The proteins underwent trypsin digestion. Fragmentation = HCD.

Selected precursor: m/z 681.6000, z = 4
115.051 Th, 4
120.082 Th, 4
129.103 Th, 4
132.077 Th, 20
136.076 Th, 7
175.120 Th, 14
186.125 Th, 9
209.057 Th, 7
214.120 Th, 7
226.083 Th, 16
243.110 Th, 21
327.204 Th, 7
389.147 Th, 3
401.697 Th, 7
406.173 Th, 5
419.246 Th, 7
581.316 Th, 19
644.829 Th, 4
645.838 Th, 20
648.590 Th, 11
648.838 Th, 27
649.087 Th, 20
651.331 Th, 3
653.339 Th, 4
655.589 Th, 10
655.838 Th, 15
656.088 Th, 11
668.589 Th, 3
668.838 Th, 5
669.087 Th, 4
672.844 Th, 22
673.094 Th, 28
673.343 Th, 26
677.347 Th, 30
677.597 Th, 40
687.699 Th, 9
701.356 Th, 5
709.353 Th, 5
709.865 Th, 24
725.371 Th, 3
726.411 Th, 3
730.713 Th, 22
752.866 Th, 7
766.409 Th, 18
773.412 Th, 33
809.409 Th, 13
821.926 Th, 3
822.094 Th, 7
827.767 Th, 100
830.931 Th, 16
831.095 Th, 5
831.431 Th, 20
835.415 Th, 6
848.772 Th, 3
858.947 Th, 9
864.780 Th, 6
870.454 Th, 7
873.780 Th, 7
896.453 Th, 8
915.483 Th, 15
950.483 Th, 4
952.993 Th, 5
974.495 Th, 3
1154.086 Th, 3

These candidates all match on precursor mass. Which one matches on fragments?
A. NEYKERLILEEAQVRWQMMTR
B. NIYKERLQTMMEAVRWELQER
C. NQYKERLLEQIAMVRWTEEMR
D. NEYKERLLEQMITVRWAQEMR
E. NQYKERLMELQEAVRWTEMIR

Candidate E, NQYKERLMELQEAVRWTEMIR.

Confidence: very high
Fragment ions: 136.076 imm Y, 175.120 y1, 226.083 b2-NH3, 243.110 b2, 389.147 b3-NH3, 401.697 b6-NH3++, 406.173 b3, 419.246 y3, 581.316 y9++, 644.829 b10-NH3++, 645.838 y10++, 653.339 b10++, 677.347 prec-NH3++++, 677.597 prec-NH3++++ M+1, 687.699 y16+++, 701.356 y11-NH3++, 709.865 y11++, 730.713 y17+++, 766.409 y12++, 773.412 y18+++, 821.926 y13-H2O++, 827.767 y19+++, 830.931 y13++, 831.431 y13++ M+1, 835.415 y6, 870.454 y20+++, 896.453 y14++, 952.993 y15++, 974.495 y7-NH3